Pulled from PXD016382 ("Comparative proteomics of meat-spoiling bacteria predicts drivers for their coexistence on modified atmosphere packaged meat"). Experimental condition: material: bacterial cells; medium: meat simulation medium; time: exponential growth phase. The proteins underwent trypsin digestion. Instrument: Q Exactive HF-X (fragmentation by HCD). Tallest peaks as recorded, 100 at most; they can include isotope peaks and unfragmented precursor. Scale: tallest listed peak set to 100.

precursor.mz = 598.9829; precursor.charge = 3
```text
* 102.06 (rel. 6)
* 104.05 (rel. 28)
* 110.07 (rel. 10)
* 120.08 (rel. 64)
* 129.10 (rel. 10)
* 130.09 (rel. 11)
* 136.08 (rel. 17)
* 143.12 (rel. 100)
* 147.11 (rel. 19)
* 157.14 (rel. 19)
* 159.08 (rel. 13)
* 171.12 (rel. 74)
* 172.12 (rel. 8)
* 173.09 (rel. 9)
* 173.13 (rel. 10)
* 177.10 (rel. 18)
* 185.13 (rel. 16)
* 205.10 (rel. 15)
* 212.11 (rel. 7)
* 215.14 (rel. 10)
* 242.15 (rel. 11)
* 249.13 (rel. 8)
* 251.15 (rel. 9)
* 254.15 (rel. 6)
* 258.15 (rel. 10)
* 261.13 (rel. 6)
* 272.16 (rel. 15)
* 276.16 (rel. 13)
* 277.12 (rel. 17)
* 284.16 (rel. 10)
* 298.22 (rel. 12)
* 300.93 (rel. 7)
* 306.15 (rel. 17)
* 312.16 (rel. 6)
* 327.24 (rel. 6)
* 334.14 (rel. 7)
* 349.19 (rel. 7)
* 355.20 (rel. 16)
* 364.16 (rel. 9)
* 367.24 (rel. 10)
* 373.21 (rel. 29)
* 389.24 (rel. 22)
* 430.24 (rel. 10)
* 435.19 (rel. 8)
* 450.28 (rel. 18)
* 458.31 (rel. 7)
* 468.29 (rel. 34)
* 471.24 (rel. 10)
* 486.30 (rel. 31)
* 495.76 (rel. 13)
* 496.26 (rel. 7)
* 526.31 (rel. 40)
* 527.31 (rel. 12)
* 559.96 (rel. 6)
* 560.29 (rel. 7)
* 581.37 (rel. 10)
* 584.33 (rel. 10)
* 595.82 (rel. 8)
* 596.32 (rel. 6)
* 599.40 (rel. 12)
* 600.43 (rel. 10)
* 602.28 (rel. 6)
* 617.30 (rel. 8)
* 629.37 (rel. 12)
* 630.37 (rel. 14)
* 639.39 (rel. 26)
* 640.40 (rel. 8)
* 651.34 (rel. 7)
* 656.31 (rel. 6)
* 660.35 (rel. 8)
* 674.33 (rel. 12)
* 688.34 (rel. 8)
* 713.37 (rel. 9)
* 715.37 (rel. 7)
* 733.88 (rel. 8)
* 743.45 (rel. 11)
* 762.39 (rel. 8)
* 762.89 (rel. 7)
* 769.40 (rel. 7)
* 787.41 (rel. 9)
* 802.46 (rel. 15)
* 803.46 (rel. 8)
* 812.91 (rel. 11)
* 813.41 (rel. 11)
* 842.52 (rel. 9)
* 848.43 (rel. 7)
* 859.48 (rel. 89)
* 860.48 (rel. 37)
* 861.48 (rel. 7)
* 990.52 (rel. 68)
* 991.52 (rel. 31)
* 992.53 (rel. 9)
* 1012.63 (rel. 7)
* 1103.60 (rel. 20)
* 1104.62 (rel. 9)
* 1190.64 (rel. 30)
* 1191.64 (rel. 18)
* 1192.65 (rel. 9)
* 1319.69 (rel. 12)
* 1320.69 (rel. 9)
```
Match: VATGFESLMGYLHLEK
Certainty: secure, 99%
Mods: none
Chemical formula: C82H127N19O24S
Precursor mass error: +13.7 ppm
Intensity explained: 73%
Backbone bonds with an ion: 15 of 15
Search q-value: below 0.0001
Protein: Mini-ribonuclease 3 (mrnC, A0A2R7ZQV2)
Protein positions: 111-126
Organism: Carnobacterium divergens
Order taken from the database: none
Matched peaks:
102.06: Imm-E
104.05: Imm-M
110.07: Imm-H
120.08: Imm-F
129.10: y1-H2O
130.09: y1-NH3
136.08: Imm-Y
143.12: a2
147.11: y1
159.08: internal TG
171.12: b2
172.12: b2 isotope
173.09: internal AT
177.10: internal GF-CO
205.10: internal GF
249.13: internal FE-CO
251.15: internal LH
254.15: b3-H2O
258.15: y2-H2O
272.16: b3
276.16: y2
277.12: internal FE
306.15: internal TGF
334.14: internal GFE
364.16: internal FES
389.24: y3
430.24: y7++
435.19: internal TGFE
471.24: internal GYLH
495.76: y8++
496.26: y8++ isotope
526.31: y4
527.31: internal YLHL
595.82: y10++
596.32: y10++ isotope
639.39: y5
640.40: y5 isotope
651.34: y11-H2O++
660.35: y11++
674.33: b7-H2O
733.88: y12++
762.39: y13++
762.89: y13++ isotope
787.41: b8-H2O
802.46: y6
803.46: y6 isotope
812.91: y14++
813.41: y14++ isotope
848.43: y15++
859.48: y7
860.48: y7 isotope
861.48: y7 2nd isotope
990.52: y8
991.52: y8 isotope
992.53: y8 2nd isotope
1103.60: y9
1104.62: y9 isotope
1190.64: y10
1191.64: y10 isotope
1192.65: y10 2nd isotope
1319.69: y11
1320.69: y11 isotope